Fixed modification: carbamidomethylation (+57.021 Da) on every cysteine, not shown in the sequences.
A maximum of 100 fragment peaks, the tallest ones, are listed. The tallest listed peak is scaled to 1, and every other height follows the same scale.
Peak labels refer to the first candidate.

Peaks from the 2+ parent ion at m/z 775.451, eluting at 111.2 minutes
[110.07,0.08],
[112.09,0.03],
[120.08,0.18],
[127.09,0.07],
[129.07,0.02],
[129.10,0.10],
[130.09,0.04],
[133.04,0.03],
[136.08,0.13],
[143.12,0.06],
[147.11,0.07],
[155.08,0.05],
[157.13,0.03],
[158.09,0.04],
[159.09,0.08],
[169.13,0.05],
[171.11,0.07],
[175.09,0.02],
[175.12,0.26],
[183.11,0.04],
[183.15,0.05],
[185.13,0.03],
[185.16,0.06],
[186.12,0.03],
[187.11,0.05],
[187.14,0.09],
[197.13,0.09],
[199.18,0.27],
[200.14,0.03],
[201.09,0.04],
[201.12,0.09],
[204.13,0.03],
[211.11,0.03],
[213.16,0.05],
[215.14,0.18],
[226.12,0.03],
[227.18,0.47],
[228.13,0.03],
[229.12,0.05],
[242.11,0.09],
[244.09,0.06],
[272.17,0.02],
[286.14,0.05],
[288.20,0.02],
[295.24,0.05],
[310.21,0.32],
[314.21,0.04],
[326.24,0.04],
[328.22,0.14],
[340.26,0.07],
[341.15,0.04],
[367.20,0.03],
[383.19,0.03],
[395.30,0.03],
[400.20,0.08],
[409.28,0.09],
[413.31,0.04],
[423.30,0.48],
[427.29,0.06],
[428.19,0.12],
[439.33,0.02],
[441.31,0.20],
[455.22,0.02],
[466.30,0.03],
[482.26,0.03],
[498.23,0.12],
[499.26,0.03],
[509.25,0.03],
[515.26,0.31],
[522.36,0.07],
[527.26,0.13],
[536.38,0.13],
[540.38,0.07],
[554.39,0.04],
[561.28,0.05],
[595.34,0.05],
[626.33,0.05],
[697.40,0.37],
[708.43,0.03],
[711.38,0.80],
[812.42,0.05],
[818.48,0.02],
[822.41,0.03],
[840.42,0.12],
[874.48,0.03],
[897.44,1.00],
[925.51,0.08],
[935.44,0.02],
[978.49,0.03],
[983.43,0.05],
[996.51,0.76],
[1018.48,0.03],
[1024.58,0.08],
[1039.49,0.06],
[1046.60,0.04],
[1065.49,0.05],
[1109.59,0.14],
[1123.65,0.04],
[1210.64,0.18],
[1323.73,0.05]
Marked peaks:
y1+ +R: 175.12
y5+: 515.26
y7+ +PV: 711.38
y8+ +E: 840.42
y9+ +G: 897.44
y10+ +V: 996.51
y11+ +I: 1109.59
y12+ +T: 1210.64
y13+ +I: 1323.73
b2+ +LL: 227.18
b3+ +I: 340.26
b4+ +T: 441.31
b5+ +I: 554.39
y1-NH3+: 158.09
y4-H2O+: 400.20
y5-NH3+: 498.23
y8-H2O+: 822.41
y10-H2O+: 978.49
b4-H2O+: 423.30
b5-H2O+: 536.38
a2+: 199.18
a4+: 413.31
internal PG-CO: 127.09
internal GA: 129.07
internal PG: 155.08
internal PV-CO: 169.13
internal IV-CO: 185.16
internal IT-CO: 187.14
internal PV: 197.13
internal IV: 213.16
internal IT: 215.14
internal PGA: 226.12
internal GAD: 244.09
internal VGE: 286.14
internal LIT-H2O: 310.21
internal TIV: 314.21
internal LIT: 328.22
internal PGAD: 341.15
internal VGEP: 383.19
internal ITIV: 427.29
imm. R-NH3: 112.09
Best match: LLITIVGEPVPGADR, 0.99
Matched intensity: 67% | Backbone bonds with an ion: 9 of 14 | From protein: Galectin (lgals3a, A0A8C4IQQ3) | Residues: 264-278 | Precursor neutral mass: 1548.887 Da

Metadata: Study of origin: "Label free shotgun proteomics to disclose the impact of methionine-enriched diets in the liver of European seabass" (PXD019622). The biological source of the sample is Dicentrarchus labrax. European seabass juveniles were fed plant-based diets with four dietary methionine levels (0.77%, 1%, 1.36% and 1.66% w/w; 1% is the reference diet) for 85 days in triplicate tanks. Liver proteomes of three fish per tank (nine per diet) were compared by label-free shotgun proteomics to assess the hepatic response to methionine supplementation. Recorded for this sample: material: liver; time: 85 days of feeding. Protease for the digest: trypsin. The experiment used Q Exactive as its mass spectrometer.